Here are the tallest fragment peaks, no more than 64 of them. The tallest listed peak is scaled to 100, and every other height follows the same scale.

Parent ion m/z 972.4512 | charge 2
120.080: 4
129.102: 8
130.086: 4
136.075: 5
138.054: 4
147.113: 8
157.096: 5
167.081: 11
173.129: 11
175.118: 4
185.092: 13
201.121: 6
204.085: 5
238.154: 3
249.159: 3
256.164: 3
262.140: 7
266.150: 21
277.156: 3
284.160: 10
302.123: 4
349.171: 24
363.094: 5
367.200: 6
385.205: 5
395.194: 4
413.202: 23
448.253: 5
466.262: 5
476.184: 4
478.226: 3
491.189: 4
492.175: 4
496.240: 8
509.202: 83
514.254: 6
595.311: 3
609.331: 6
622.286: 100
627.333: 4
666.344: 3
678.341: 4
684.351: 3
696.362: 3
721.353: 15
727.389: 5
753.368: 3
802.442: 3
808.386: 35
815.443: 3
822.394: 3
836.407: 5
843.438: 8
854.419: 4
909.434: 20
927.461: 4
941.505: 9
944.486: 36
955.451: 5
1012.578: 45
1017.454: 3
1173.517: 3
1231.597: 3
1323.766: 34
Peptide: SLPSVETLGC(+47.98)TSVIC(+57.02)SDK [0.85]
Calculated monoisotopic mass: 1942.8864 Da
Precursor mass error: +0.8 ppm
Cleavages seen: 10 of 17
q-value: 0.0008
Precursor neutral mass: 1942.888 Da
Fragment ions: 129.102 (y1-H2O), 130.086 (y1-NH3), 147.113 (y1), 157.096 (int. PS-CO), 167.081 (int. PS-H2O), 173.129 (a2), 185.092 (int. PS), 201.121 (b2), 262.140 (y2), 266.150 (int. PSV-H2O), 284.160 (int. PSV), 349.171 (y3), 363.094 (int. C(+57.02)SD), 367.200 (b4-H2O), 385.205 (b4), 413.202 (int. PSVE), 466.262 (b5-H2O), 491.189 (y4-H2O), 492.175 (y4-NH3), 509.202 (y4), 514.254 (int. PSVET), 595.311 (b6-H2O), 622.286 (y5), 627.333 (int. PSVETL), 696.362 (b7-H2O), 721.353 (y6), 808.386 (y7), 909.434 (y8), 1017.454 (b10-H2O)

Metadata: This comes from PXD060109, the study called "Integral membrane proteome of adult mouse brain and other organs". Biological source: Mus musculus. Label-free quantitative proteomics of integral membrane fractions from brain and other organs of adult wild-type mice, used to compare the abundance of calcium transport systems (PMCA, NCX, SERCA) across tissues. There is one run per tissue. Sample conditions: genotype: wild type; material: bladder; extract: integral membrane fraction (carbonate-extracted); time: adult. Protease: trypsin.